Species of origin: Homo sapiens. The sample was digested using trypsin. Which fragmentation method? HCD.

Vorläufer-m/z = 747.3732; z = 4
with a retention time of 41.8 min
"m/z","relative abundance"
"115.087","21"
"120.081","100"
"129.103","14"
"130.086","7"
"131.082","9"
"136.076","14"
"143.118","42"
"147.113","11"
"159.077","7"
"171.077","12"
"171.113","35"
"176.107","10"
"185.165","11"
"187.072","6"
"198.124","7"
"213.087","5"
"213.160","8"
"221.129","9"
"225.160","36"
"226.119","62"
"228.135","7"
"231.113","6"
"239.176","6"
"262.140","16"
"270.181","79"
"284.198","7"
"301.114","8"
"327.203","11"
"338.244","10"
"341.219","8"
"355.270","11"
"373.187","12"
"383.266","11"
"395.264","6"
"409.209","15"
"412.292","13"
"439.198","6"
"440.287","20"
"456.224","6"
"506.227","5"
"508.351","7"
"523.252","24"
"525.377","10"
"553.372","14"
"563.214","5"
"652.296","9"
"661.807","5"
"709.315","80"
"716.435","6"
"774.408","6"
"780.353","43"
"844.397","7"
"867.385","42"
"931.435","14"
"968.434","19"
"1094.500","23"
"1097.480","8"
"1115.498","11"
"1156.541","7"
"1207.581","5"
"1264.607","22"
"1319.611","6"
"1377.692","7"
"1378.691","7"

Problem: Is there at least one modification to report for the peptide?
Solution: None to report.

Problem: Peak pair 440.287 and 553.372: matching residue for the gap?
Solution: Gap: 113.085 | Match: leucine or isoleucine (L/I) | Residue mass: 113.084

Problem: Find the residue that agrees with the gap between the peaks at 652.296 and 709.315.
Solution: The peaks are 57.019 apart, matching glycine (G) with residue mass 57.021.

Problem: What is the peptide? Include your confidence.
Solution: GLVLGIYSKEKEDDVPQFTSAGENFDK
Certainty: confident

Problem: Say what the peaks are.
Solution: imm. F (120.081) | y6 (709.315) | b3 (270.181) | internal PQ (226.119) | y7 (780.353) | y8 (867.385) | a2 (143.118) | b2 (171.113) | y4 (523.252) | b5 (440.287) | y9 (968.434) | y2 (262.140) | y3 (409.209) | imm. Y (136.076) | y1-H2O (129.103) | b6 (553.372) | a5 (412.292) | internal PQF (373.187) | internal LV-CO (185.165) | y10 (1115.498) | y1 (147.113) | a4 (355.270) | b4 (383.266) | a6 (525.377) | y5 (652.296) | internal SA-CO (131.082) | internal LV (213.160) | internal GEN (301.114) | internal LGI (284.198) | y1-NH3 (130.086) | internal SA (159.077) | internal PQ-CO (198.124) | b7 (716.435) | internal GE (187.072) | b14(2+) (774.408) | y4-NH3 (506.227) | y12-H2O(2+) (661.807)

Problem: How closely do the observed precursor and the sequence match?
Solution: theoretical_mz=747.3725; error=+1.0 ppm.

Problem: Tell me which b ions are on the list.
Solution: b2, b3, b4, b5, b6, b7 and b14.

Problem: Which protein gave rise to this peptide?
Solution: Cytosol aminopeptidase (LAP3, P28838), residues 35 to 61.

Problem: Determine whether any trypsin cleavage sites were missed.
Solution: 2 missed: after K9 and K11.